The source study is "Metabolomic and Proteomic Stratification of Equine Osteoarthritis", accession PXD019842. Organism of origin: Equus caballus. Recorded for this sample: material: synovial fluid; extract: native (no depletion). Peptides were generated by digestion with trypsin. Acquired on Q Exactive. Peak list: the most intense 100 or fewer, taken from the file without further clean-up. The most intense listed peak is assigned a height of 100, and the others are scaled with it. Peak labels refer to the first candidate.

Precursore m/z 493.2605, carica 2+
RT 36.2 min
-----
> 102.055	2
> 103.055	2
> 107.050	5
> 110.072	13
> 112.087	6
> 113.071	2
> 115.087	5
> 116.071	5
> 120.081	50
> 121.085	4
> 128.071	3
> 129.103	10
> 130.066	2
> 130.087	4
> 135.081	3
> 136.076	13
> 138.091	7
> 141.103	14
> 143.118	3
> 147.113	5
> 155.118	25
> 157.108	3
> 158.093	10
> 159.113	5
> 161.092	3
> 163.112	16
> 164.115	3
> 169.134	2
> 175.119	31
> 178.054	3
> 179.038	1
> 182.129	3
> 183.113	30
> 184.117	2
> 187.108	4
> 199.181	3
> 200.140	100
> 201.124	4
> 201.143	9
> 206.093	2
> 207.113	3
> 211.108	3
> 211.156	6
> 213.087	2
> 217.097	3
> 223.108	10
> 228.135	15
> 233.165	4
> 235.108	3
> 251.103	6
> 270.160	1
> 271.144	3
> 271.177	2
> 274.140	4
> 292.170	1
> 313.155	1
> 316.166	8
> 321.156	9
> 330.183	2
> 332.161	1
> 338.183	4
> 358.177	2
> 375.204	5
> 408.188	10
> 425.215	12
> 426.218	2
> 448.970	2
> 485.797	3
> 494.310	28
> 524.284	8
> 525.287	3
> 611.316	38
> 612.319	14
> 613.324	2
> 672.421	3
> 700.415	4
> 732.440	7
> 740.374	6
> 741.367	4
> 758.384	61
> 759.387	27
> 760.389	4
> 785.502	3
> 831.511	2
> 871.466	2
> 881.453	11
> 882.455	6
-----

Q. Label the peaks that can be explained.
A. [(112.087, "immonium R-NH3"), (120.081, "immonium F"), (121.085, "immonium F 13C"), (136.076, "immonium Y"), (157.108, "y1-H2O"), (158.093, "y1-NH3"), (159.113, "int(SV-CO)"), (175.119, "y1"), (187.108, "int(SV)"), (200.140, "a2"), (201.143, "a2 13C"), (207.113, "int(FS-CO)"), (211.108, "b2-NH3"), (217.097, "int(FS-H2O)"), (223.108, "int(SY-CO)"), (228.135, "b2"), (235.108, "int(FS)"), (251.103, "int(SY)"), (274.140, "int(SVS)"), (321.156, "y2-NH3"), (338.183, "y2"), (358.177, "b3-NH3"), (375.204, "b3"), (408.188, "y3-NH3"), (425.215, "y3"), (426.218, "y3 13C"), (524.284, "y4"), (525.287, "y4 13C"), (611.316, "y5"), (612.319, "y5 13C"), (613.324, "y5 13C2"), (740.374, "y6-H2O"), (758.384, "y6"), (759.387, "y6 13C"), (760.389, "y6 13C2"), (871.466, "y7")]

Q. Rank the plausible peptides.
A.
#1 NLFSVSYR - high, 99%

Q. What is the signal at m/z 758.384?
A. m/z 758.384 is assigned as y6, that is, the last 6 residues (FSVSYR), charge 1+.

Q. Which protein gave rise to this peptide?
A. Pregnancy zone protein (LOC100061763, F6REX3), residues 624 to 631.

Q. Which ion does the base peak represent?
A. m/z 200.140, ion a2, the first 2 residues (NL), charge 1+, minus CO.